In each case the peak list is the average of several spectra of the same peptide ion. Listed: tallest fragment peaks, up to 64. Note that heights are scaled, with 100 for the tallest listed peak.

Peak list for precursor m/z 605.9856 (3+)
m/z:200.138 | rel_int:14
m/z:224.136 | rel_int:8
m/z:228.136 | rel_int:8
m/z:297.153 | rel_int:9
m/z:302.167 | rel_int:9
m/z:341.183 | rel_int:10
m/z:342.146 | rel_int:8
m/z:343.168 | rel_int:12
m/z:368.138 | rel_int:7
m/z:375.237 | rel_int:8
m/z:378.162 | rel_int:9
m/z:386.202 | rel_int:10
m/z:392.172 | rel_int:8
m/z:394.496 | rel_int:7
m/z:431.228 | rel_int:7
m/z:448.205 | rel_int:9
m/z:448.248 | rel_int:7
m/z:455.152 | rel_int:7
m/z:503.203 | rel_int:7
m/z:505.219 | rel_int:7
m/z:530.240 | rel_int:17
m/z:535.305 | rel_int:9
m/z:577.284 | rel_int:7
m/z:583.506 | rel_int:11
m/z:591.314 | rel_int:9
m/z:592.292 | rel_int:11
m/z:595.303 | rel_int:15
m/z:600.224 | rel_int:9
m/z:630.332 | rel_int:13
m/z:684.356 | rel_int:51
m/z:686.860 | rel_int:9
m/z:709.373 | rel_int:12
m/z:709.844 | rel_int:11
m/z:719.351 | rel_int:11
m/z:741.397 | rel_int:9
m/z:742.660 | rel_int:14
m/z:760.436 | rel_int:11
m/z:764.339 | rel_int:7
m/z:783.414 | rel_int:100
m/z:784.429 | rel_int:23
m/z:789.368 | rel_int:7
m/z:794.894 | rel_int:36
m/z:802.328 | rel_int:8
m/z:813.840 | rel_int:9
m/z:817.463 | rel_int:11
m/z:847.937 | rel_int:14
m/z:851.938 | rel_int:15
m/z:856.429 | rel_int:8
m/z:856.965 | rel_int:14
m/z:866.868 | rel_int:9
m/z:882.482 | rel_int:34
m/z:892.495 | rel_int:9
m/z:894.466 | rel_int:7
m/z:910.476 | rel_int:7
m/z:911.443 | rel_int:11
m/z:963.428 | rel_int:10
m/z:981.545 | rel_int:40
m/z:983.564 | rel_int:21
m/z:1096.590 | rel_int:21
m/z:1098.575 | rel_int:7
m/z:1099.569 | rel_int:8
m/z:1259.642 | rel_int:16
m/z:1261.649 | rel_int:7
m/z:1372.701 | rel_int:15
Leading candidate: NISEIYDVVVMQLHR
Match confidence: 99%
Theoretical neutral mass: 1814.9349 Da
Explained intensity: 47%
Order not fixed by the main ion series: N1-I2, S3-E4, M11-R15
Annotated peaks: a2 = 200.138, b2 = 228.136, b3-H2O = 297.153, int. YDV = 378.162, int. IYD = 392.172, y4-H2O = 535.305, y10++ = 630.332, y5 = 684.356, y11++ = 686.860, y6 = 783.414, y6 iso1 = 784.429, y13++ = 794.894, y7 = 882.482, y8 = 981.545, y9 = 1096.590, y10 = 1259.642, y11 = 1372.701

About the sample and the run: This sample is of Zea mays origin. MS/MS fragmentation: CID.